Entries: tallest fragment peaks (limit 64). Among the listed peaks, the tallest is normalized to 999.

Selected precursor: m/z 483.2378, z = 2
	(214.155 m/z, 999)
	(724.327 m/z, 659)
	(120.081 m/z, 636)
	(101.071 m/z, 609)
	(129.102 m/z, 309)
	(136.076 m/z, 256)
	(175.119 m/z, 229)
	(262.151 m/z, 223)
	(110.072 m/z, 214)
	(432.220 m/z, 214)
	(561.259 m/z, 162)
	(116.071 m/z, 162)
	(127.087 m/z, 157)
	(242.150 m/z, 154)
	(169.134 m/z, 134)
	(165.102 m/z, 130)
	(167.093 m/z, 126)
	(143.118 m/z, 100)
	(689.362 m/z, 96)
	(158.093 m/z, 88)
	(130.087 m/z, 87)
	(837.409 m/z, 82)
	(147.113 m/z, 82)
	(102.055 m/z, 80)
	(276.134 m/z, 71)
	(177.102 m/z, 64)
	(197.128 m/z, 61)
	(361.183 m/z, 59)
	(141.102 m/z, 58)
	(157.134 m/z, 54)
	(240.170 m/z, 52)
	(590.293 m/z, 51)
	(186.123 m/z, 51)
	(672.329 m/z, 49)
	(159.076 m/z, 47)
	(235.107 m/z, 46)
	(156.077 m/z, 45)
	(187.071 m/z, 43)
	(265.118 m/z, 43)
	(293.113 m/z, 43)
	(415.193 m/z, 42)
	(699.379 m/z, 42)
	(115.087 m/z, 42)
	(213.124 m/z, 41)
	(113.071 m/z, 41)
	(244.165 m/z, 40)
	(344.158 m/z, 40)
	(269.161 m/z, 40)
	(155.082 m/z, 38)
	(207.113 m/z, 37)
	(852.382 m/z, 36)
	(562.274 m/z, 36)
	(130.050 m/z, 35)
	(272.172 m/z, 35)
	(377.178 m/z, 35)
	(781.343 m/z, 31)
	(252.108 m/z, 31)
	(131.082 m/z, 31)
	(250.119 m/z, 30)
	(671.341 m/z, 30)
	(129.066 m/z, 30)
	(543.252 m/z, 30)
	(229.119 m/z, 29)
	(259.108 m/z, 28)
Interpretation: (cam)-ALYEAGER
Estimated confidence: 85%
Explained intensity: 51%
Bonds covered: 6 of 7
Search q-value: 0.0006
From protein: Annexin A1 (ANXA1, P04083)
Taxon: Homo sapiens
Measured neutral mass: 964.461 Da
Stretches of unproven order: G6-E7
Peak labels:
214.155,a2
724.327,y6
101.071,a1
136.076,Y immonium
175.119,y1
432.220,y4
561.259,y5
242.150,b2
158.093,y1-NH3
837.409,y7
102.055,E immonium
361.183,y3
159.076,int. GE-CO
187.071,int. GE
265.118,int. YE-CO
293.113,int. YE
415.193,y4-NH3
344.158,y3-NH3
129.066,b1
543.252,y5-H2O

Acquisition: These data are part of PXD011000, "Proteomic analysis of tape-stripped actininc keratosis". Sample origin: Homo sapiens. Conditions of this sample: material: skin stratum corneum (tape strip); clinical group: actinic keratosis lesion. Digestion enzyme: trypsin. Fragmentation was carried out by HCD, with Q Exactive as the instrument.